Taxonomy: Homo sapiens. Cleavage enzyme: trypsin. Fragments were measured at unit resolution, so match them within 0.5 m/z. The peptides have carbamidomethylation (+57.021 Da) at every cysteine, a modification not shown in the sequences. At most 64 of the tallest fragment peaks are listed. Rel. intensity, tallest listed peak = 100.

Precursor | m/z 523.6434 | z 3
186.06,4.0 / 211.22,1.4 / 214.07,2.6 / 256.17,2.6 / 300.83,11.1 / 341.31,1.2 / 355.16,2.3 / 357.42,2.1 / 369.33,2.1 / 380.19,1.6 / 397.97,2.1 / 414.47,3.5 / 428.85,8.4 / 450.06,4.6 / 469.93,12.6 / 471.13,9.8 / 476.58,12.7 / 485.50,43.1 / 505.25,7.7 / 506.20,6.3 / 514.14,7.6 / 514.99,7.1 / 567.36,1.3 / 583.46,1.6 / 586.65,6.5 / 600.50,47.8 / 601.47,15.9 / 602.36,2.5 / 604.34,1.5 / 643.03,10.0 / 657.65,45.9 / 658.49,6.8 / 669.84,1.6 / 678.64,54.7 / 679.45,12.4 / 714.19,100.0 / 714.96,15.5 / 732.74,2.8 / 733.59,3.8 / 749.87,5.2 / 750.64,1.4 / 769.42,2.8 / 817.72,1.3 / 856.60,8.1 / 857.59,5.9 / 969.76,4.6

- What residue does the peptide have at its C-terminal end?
  K (lysine).

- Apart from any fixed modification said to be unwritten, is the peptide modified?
  No reportable modification.

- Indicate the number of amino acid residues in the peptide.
  14 residues.

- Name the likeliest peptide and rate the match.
  AALLRPSFIPQEVK
Reliability: 99%

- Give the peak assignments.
  256.17 → b3
300.83 → y5(2+)
369.33 → b4
428.85 → b8(2+)
476.58 → b9-H2O(2+) or y12(3+)
485.50 → b9(2+)
600.50 → y5
601.47 → y5 M+1
657.65 → y11(2+)
714.19 → y12(2+)
749.87 → y13(2+)
856.60 → b8
969.76 → b9